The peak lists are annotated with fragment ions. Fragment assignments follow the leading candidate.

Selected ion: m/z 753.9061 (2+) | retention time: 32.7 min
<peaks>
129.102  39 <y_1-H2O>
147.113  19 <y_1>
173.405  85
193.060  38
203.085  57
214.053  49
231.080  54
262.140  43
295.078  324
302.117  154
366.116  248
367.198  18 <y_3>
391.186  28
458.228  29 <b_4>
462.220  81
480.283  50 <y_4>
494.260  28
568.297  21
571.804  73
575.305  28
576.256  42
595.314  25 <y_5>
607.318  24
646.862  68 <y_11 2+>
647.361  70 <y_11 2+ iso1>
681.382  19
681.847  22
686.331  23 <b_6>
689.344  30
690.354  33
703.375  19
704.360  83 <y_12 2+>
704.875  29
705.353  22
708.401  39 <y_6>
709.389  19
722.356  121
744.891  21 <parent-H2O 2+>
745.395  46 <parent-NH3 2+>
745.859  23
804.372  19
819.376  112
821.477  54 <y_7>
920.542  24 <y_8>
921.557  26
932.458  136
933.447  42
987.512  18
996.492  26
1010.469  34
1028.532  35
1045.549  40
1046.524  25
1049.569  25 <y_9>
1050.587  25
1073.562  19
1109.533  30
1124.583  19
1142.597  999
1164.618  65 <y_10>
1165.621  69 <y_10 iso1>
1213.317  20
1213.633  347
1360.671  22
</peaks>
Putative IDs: {"VDKDEVLLDIGYK": 0.90}
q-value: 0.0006
Taxon: Ferrimicrobium acidiphilum
Measured neutral mass: 1505.798 Da
Residues the ladder does not order: G11-Y12
Probably co-isolated: M[Oxidation]M[Oxidation]APILDEIAEDK (2+), giving 262.140 = y_2, 295.078 = b_2, 366.116 = b_3, 391.186 = y_3, 462.220 = y_4, 575.305 = y_5, 576.256 = b_5, 819.376 = y_7, 932.458 = y_8, 1142.597 = y_10, 1213.633 = y_11, 1360.671 = y_12

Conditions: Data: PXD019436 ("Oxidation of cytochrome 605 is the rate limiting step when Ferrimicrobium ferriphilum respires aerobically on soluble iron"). Taxon: Ferrimicrobium acidiphilum DSM 19497. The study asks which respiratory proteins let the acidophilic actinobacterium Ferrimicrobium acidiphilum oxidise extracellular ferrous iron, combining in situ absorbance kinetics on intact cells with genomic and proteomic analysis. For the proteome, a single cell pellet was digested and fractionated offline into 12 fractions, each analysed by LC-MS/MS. Sample conditions: strain: DSM 19497; material: cells. Peptides were generated by digestion with trypsin. These are HCD spectra acquired on Orbitrap Fusion.